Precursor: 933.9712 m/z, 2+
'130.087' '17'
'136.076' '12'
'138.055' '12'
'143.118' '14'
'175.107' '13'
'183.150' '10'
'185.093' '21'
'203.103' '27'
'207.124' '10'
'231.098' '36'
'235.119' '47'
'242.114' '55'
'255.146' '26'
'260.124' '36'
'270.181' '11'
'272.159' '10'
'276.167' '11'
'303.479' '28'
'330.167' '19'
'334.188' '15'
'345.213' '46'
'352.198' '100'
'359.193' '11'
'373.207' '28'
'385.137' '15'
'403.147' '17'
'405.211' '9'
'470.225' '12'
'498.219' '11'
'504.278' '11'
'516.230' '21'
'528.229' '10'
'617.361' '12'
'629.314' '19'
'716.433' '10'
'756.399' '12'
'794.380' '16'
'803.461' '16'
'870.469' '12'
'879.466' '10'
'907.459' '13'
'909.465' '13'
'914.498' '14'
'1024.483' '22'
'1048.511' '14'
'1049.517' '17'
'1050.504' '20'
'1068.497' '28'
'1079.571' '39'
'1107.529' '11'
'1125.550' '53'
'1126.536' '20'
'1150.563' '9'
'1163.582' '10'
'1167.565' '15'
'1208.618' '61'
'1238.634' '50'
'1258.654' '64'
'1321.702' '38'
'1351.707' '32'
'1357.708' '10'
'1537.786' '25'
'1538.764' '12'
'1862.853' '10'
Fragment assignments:
- 203.103: a2
- 231.098: b2
- 276.167: y2
- 330.167: b3
- 405.211: y3
- 504.278: y4
- 528.229: b5-H2O
- 617.361: y5
- 716.433: y6
- 803.461: y7
- 914.498: y8-H2O
- 1079.571: y9
- 1208.618: y10
- 1321.702: y11
- 1537.786: y13
Match: TEVSEIEFESVIVETR
Posterior probability: 99%
Alternatives: none in contention
PTMs: none
Precursor error: +1.1 ppm
Share of listed intensity explained: 24%
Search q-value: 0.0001
Source protein: A-kinase anchor protein 200 (Akap200, Q9VLL3)
Position in protein: 450-465
Protein's organism: Drosophila melanogaster
Neutral mass: 1865.928 Da

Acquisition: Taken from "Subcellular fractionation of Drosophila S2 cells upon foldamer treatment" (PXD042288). Derived from Drosophila melanogaster. Conditions of this sample: material: cultured cells; medium: Schneider's Drosophila medium; time: 48 h. The digestion used trypsin. Measured on Q Exactive HF (HCD).